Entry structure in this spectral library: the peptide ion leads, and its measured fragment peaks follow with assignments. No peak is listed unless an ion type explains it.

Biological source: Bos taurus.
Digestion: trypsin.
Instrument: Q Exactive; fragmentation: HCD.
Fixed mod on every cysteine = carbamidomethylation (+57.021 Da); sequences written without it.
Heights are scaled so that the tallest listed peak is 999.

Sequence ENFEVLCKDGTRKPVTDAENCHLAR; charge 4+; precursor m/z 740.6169
216.098[218] a2,
226.082[999] b2-18,
244.093[789] b2,
246.156[261] y2,
328.670[161] y5(2+),
359.241[503] y3,
373.151[421] b3-18,
391.161[326] b3,
496.300[549] y4,
502.197[223] b4-18,
520.204[254] b4,
656.329[366] y5,
732.359[229] b6,
736.355[480] prec-17(4+),
736.601[554] prec-17(4+) M+1,
743.358[295] y19(3+),
743.697[465] y19(3+) M+1,
770.370[540] y6,
781.054[457] y20(3+),
857.088[252] y22(3+),
899.410[335] y7,
912.966[468] y16(2+),
970.458[605] y8,
1085.476[306] y9
How sure: high

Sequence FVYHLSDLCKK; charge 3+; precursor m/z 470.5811
110.072[255] Imm-H,
120.081[999] Imm-F,
129.103[237] y1-18,
130.087[60] y1-17,
133.043[60] Imm-C(cam),
136.076[184] Imm-Y,
147.113[59] y1,
219.149[165] a2,
223.156[55] HL-28 internal,
247.144[32] b2,
251.151[47] HL internal,
257.197[15] y2-18,
273.136[56] YH-28 internal,
274.123[18] LC internal,
275.207[36] y2,
289.132[53] CK internal,
298.138[11] LSD-18 internal,
301.129[170] YH internal,
316.151[31] LSD internal,
414.215[37] YHL internal,
435.239[40] y3,
453.209[27] HLSD internal,
476.184[15] SDLC internal,
500.766[96] y8(2+),
513.281[12] VYHL internal,
548.322[39] y4,
582.298[36] y9(2+),
631.831[18] y10(2+),
750.387[68] y6,
845.462[12] y7-18,
863.462[81] y7
How sure: high